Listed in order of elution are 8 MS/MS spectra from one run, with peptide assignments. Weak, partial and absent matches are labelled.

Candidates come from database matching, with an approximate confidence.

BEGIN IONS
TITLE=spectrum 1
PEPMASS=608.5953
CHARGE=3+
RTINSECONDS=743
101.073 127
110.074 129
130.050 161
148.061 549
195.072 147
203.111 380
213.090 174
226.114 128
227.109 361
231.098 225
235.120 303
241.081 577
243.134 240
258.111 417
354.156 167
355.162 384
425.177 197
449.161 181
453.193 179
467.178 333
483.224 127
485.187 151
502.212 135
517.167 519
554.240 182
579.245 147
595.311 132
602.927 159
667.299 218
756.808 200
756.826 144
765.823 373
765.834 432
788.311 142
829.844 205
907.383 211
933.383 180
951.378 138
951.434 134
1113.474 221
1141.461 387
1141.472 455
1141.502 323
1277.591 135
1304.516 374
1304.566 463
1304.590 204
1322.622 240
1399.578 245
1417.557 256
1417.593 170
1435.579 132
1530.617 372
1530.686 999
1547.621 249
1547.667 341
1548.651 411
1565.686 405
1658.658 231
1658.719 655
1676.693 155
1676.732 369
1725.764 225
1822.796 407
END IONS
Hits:
1. EELEADHTPHYPEQE [likely, 80%]
2. other [long shot, 20%]
Fragment assignments:
b14-H2O: 1658.72
b2-H2O: 241.08
y1: 148.06
b11-H2O: 1304.57
y2-H2O: 258.11
b13: 1548.65
y13: 1565.69
int(PEQ): 355.16
b13-H2O 2+: 765.82
b13-H2O: 1530.62
b14: 1676.73
y13-H2O: 1547.67
b10-H2O: 1141.50
int(PH): 235.12
int(EL): 243.13
a2: 231.10
b8-H2O: 907.38
b14-H2O 2+: 829.84
int(ADHT): 425.18
b5-H2O: 554.24
b3-H2O: 354.16
y1-H2O: 130.05
prec-NH3 3+: 602.93
y4-NH3: 485.19
y4: 502.21
y12-NH3: 1435.58
H immonium: 110.07
Q immonium: 101.07

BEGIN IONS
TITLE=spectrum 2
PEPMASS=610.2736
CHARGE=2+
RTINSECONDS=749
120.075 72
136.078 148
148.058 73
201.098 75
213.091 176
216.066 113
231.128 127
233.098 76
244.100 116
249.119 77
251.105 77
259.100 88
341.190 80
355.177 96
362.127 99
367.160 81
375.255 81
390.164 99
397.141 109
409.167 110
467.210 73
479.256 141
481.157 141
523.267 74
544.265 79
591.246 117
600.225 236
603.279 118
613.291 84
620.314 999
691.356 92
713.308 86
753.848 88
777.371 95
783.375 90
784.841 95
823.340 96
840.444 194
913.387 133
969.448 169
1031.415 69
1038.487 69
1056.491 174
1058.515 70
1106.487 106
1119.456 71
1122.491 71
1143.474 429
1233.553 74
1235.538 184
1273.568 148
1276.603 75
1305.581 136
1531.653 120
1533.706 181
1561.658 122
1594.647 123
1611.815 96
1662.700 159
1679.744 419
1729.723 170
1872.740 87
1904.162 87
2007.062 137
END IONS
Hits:
1. YSEGYPGQRY [very likely, 95%]
Fragment assignments:
y5: 620.31
b5: 600.23
y9: 1056.49
y8: 969.45
Y immonium: 136.08
y5-NH3: 603.28
b3-H2O: 362.13
y6: 783.38
b2: 251.11
b2-H2O: 233.10
y4: 523.27
b9: 1038.49

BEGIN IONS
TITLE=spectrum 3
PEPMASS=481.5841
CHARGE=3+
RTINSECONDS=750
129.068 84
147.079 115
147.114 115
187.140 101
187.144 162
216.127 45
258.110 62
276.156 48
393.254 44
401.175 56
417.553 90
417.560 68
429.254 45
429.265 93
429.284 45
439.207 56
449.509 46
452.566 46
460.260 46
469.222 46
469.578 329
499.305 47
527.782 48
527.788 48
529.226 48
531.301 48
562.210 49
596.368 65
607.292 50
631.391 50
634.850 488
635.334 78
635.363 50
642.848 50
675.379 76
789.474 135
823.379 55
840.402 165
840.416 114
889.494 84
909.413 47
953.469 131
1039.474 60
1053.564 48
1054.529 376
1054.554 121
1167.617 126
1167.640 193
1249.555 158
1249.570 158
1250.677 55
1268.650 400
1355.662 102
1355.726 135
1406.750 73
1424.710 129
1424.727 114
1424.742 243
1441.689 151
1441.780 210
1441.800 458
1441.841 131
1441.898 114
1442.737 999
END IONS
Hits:
1. SSTLTLSKADYEK [very likely, 95%]
Fragment assignments:
prec: 1442.74
y11 2+: 634.85
y11: 1268.65
y10: 1167.64
y12: 1355.73
y8: 953.47
b11: 1167.62
y9: 1054.55
a2: 147.08
y1: 147.11
y7: 840.42
b9: 889.49
b3-H2O: 258.11
y3: 439.21
y11-H2O: 1250.68
y7-NH3: 823.38
y5-H2O: 607.29
y2: 276.16
y9 2+: 527.78

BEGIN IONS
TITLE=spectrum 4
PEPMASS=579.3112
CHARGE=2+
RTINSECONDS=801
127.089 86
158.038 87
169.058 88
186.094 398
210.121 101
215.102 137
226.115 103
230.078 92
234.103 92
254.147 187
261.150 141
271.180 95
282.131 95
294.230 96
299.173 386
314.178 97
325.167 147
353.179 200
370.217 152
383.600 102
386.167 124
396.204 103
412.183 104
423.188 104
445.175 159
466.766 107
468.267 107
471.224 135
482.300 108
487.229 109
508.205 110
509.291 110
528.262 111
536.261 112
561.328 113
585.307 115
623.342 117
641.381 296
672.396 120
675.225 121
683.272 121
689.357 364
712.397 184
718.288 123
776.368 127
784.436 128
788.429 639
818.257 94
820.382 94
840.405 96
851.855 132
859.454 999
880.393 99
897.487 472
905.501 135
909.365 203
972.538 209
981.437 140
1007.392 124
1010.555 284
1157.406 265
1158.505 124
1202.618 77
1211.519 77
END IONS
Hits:
1. ANIAVDKANLE [very likely, 95%]
Fragment assignments:
y8: 859.45
y7: 788.43
b9: 897.49
b2: 186.09
b3: 299.17
y6: 689.36
b10: 1010.56
y9: 972.54
b4-NH3: 353.18
b7: 712.40
b4: 370.22
y2: 261.15
int(VD): 215.10
a3: 271.18
b2-NH3: 169.06

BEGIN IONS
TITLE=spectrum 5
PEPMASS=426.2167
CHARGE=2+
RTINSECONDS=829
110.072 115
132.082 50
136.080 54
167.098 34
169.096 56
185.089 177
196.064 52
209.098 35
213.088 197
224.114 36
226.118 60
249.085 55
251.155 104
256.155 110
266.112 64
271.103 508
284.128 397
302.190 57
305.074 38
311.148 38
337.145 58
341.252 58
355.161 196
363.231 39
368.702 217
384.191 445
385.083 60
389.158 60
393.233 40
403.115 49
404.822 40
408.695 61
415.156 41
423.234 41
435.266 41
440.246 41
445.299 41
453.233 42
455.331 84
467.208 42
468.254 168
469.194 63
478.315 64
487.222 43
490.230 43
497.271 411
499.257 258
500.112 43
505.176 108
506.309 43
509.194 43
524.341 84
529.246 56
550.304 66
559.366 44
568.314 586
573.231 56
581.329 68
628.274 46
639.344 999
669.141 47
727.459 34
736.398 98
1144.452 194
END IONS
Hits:
1. DPAAIIHD [very likely, 95%]
Fragment assignments:
y6: 639.34
y5: 568.31
y2: 271.10
y3: 384.19
y4: 497.27
b3: 284.13
y7 2+: 368.70
b2: 213.09
b4: 355.16
a2: 185.09
H immonium: 110.07
int(IH): 251.16
y7: 736.40
b6: 581.33
y5-H2O: 550.30
b3-H2O: 266.11
b4-H2O: 337.15
int(PA): 169.10
int(AIIH): 435.27

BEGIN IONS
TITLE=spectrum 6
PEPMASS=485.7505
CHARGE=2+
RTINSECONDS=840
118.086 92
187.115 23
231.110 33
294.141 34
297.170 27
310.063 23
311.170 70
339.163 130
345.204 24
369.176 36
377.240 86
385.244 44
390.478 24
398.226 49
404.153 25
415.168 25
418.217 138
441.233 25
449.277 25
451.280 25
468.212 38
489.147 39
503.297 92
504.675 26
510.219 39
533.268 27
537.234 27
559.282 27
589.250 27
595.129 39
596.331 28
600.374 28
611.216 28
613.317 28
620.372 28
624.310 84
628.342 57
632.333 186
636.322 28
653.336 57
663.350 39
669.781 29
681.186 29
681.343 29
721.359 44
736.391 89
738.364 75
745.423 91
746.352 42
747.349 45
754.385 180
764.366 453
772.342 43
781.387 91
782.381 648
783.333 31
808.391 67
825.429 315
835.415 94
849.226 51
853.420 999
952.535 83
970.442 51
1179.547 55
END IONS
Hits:
1. (pyro)-QNLERGTAV [very likely, 95%]
Fragment assignments:
b8: 853.42
b7: 782.38
b7-H2O: 764.37
a8: 825.43
y6: 632.33
a7: 754.39
b8-H2O 2+: 418.22
b3: 339.16
b8-H2O: 835.42
y1: 118.09
y5: 503.30
y7: 745.42
b5: 624.31
a3: 311.17
a6: 653.34
b4: 468.21
b6: 681.34

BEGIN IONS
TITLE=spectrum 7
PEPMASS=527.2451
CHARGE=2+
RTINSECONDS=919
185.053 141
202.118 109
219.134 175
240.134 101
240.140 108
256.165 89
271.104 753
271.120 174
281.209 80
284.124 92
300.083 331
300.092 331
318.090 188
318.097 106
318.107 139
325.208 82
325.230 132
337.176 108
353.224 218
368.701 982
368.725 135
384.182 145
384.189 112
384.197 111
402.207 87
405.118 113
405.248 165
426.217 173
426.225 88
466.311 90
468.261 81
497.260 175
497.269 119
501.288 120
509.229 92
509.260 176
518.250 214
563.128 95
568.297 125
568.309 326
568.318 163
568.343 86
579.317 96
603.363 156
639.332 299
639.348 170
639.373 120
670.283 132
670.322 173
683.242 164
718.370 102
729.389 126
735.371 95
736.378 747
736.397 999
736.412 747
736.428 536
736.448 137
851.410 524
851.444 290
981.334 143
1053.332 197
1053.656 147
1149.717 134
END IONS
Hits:
1. DSDPAAIIHD [near certain, 99%]
Fragment assignments:
y7: 736.40
y7 2+: 368.70
y2: 271.10
y8: 851.41
b3-H2O: 300.08
y5: 568.31
int(PAAI): 353.22
prec-H2O 2+: 518.25
b3: 318.09
y8 2+: 426.22
y6: 639.35
int(PAAIIH): 603.36
b2-H2O: 185.05
y4: 497.27
y3: 384.19
int(PAA): 240.13
int(DPA): 284.12
int(AAI): 256.17

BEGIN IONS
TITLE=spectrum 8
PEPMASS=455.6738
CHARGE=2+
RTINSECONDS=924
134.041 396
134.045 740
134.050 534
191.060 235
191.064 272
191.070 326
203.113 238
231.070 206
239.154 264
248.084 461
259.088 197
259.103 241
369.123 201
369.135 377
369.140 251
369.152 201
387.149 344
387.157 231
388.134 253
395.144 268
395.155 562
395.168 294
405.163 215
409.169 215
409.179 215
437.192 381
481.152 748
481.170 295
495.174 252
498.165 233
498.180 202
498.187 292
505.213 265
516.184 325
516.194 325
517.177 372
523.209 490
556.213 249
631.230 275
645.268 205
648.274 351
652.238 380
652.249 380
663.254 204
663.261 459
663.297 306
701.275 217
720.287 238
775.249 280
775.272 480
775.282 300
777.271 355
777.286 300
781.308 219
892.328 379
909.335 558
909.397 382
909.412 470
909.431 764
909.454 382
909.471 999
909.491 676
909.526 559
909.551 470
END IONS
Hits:
1. (ac)-SEEQFGGD [very likely, 90%]
Fragment assignments:
y1: 134.05
y4: 395.16
y5: 523.21
y3: 248.08
b5: 663.26
y6: 652.25
int(EEQ): 387.15
b4: 516.19
b7: 777.29
y2: 191.06
y5-H2O: 505.21
b3: 388.13
int(EEQ-H2O): 369.14
b6: 720.29
y7: 781.31
b5-H2O: 645.27
b4-H2O: 498.18
b2: 259.09

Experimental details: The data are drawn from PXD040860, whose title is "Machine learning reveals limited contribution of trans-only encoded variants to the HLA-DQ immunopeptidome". The biological source of the sample is Homo sapiens. Recorded for this sample: run type: fraction series; strain: IHW09023; material: HLA-homozygous B lymphoblastoid cells; medium: RPMI with 15% fetal bovine serum and sodium pyruvate; extract: HLA-DQ-bound peptides (SPVL3 antibody affinity eluate); fraction: RP-HPLC fraction 17. The workflow contained no protease digestion step. Instrument = TripleTOF 5600.